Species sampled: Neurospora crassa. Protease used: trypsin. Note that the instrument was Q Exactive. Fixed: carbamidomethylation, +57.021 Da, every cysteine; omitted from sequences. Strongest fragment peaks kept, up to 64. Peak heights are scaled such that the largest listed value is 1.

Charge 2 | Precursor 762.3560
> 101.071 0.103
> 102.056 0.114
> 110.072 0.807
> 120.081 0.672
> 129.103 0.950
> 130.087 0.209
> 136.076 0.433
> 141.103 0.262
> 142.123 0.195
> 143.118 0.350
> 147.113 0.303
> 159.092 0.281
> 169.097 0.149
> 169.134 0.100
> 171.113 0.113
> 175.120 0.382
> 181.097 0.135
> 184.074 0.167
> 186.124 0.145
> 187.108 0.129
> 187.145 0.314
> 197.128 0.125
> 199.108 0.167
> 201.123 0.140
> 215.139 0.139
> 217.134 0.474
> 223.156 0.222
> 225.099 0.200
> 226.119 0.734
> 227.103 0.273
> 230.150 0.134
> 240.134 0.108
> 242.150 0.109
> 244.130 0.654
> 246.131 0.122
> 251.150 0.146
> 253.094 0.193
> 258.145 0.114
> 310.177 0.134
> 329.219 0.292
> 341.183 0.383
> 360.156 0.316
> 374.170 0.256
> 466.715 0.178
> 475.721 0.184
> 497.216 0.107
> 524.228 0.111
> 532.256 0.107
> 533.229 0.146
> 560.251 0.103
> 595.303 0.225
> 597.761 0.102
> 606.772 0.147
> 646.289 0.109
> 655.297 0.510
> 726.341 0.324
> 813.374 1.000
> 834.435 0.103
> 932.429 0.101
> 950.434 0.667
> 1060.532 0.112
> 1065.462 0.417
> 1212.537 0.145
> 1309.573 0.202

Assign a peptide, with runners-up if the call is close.
#1 ITPFDHSMFCLR | 99%

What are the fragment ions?
110.072: Imm-H, 120.081: Imm-F, 171.113: int TP-CO, 175.120: y1, 181.097: int TP-H2O, 187.145: a2, 197.128: b2-H2O, 199.108: int TP, 215.139: b2, 225.099: int HS, 253.094: int DH, 360.156: int PFD, 466.715: y7-H2O++, 475.721: y7++, 497.216: int PFDH, 524.228: y8-H2O++, 533.229: y8++, 595.303: y4, 597.761: y9-H2O++, 606.772: y9++, 646.289: y10-H2O++, 655.297: y10++, 726.341: y5, 813.374: y6, 932.429: y7-H2O, 950.434: y7, 1065.462: y8, 1212.537: y9, 1309.573: y10

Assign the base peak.
Peak at m/z 813.374, assigned y6: the last 6 residues (SMFCLR), charge 1+.